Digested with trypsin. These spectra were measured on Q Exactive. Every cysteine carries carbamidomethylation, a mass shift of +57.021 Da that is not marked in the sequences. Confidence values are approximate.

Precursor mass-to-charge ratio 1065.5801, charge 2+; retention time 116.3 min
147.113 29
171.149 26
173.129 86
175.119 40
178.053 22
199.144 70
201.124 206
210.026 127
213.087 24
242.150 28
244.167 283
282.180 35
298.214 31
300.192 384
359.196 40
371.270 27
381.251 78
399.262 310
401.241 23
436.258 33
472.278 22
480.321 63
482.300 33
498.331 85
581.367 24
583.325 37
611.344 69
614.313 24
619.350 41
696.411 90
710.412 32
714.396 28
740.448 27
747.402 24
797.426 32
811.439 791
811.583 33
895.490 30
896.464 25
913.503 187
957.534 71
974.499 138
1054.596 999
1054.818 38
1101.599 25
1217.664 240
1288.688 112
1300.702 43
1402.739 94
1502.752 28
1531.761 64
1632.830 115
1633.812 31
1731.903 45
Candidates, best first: {"TVVVVTENAYPPLQFIDPK": 0.99}
Monoisotopic mass: 2129.1409 Da; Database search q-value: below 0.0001; Observed mass: 2129.146 Da
Fragment annotation: 147.11 = y1, 244.17 = y2, 359.20 = y3, 472.28 = y4, 619.35 = y5, 747.40 = y6, 957.53 = y8, 1054.60 = y9, 1217.66 = y10, 1288.69 = y11, 1402.74 = y12, 1632.83 = y14, 1731.90 = y15, 201.12 = b2, 300.19 = b3, 399.26 = b4, 498.33 = b5, 913.50 = b9, 282.18 = b3-H2O, 381.25 = b4-H2O, 480.32 = b5-H2O, 581.37 = b6-H2O, 710.41 = b7-H2O, 895.49 = b9-H2O, 896.46 = b9-NH3, 173.13 = a2, 171.15 = internal VV-CO, 199.14 = internal VV, 213.09 = internal DP, 242.15 = internal LQ, 298.21 = internal VVV, 436.26 = internal PPLQ, 583.33 = internal PPLQF, 696.41 = internal PPLQFI